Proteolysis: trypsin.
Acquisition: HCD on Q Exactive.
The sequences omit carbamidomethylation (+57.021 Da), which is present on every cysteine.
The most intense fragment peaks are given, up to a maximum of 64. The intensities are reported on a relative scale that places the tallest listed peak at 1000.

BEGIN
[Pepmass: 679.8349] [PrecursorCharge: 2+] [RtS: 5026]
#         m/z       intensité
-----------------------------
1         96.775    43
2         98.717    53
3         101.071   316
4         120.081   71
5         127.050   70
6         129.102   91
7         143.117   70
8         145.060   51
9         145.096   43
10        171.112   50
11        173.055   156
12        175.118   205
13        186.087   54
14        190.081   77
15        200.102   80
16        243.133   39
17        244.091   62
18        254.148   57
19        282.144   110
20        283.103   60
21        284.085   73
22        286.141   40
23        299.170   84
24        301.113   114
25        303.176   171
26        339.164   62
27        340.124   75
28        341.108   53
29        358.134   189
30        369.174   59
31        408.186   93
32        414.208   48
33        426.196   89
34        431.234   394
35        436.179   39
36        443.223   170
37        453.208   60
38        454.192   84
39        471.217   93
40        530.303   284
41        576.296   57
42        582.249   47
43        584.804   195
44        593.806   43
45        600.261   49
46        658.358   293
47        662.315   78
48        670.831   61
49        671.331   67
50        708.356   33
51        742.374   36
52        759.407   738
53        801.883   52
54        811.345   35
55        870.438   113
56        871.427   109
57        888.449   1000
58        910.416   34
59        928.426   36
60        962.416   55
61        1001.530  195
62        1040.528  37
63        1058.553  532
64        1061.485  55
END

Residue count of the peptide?
Length: 12 residues.

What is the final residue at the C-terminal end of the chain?
Arginine (R).

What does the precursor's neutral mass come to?
(m/z − 1.00728) × 2 = 1357.655 Da.

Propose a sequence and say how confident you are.
GDQGLETQVQQR (confidence 99%)

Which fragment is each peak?
* 101.07 = immonium Q
* 143.12 = int(GL-CO)
* 145.06 = a2
* 171.11 = int(GL)
* 173.06 = b2
* 175.12 = y1
* 186.09 = int(QG)
* 243.13 = int(LE)
* 244.09 = int(DQ)
* 283.10 = b3-H2O
* 284.09 = b3-NH3
* 299.17 = int(QGL)
* 301.11 = b3
* 303.18 = y2
* 340.12 = b4-H2O
* 341.11 = b4-NH3
* 358.13 = b4
* 414.21 = y3-NH3
* 431.23 = y3
* 443.22 = a5
* 453.21 = b5-H2O
* 454.19 = b5-NH3
* 471.22 = b5
* 530.30 = y4
* 582.25 = b6-H2O
* 584.80 = y10-H2O++
* 593.81 = y10++
* 600.26 = b6
* 658.36 = y5
* 670.83 = precursor-H2O++
* 671.33 = precursor-H2O++ M+1
* 742.37 = y6-NH3
* 759.41 = y6
* 870.44 = y7-H2O
* 871.43 = y7-NH3
* 888.45 = y7
* 910.42 = b9-H2O
* 928.43 = b9
* 1001.53 = y8
* 1058.55 = y9

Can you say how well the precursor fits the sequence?
Calculated m/z 679.8366 implies an error of -2.5 ppm.

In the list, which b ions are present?
b2, b3, b4, b5, b6 and b9.

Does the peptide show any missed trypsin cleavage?
Zero missed sites.

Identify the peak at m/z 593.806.
The signal at m/z 593.806 corresponds to y10++, namely the last 10 residues (QGLETQVQQR), charge 2+.